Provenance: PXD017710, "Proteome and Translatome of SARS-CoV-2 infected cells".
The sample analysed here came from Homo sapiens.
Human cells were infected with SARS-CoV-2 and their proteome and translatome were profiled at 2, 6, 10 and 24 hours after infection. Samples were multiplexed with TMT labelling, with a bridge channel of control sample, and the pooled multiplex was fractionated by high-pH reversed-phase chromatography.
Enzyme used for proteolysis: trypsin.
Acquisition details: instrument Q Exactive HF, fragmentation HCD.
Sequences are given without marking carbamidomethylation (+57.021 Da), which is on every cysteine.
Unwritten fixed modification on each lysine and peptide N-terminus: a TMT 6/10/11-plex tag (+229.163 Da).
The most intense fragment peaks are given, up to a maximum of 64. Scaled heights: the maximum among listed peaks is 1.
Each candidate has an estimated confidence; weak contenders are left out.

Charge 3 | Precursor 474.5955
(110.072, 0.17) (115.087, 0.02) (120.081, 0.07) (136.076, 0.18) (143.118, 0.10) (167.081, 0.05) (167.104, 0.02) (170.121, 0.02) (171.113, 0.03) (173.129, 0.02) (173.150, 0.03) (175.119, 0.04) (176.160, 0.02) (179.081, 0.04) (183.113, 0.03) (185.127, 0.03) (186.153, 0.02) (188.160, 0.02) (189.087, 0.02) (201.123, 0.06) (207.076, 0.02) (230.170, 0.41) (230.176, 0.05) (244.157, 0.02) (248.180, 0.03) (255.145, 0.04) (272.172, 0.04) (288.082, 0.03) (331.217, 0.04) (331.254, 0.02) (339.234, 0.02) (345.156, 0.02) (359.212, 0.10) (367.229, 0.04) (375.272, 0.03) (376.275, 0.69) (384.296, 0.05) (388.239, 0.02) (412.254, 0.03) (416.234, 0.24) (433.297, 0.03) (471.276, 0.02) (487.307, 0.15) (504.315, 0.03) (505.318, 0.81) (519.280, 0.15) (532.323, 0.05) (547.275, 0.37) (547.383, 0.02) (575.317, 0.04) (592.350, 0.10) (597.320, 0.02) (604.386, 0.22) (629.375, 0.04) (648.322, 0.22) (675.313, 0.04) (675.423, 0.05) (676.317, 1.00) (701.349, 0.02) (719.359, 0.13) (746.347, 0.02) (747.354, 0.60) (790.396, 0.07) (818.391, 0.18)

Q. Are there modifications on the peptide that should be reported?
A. No.

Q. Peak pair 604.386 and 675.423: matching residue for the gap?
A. It works out to 71.037, which fits alanine (A) (residue mass 71.037).

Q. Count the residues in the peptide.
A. Residues: 9.

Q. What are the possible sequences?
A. EGMEAAVEK
P(correct): 99%

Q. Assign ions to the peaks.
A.
- y1 +K, 376.28
- y2 +E, 505.32
- y3 +V, 604.39
- y4 +A, 675.42
- b1 +E, 359.21
- b2 +G, 416.23
- b3 +M, 547.28
- b4 +E, 676.32
- b5 +A, 747.35
- b6 +A, 818.39
- y2-H2O, 487.31
- y2-H2O^2, 244.16
- a1, 331.22
- a2, 388.24
- a3, 519.28
- a4, 648.32
- a5, 719.36
- a6, 790.40
- internal AV-CO, 143.12
- internal AV, 171.11
- cleaved tag, 230.17

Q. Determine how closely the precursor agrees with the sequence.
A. We calculate m/z 474.5952, so the error is +0.6 ppm.

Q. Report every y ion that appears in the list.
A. y1, y2, y3 and y4.

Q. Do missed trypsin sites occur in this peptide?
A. It has none.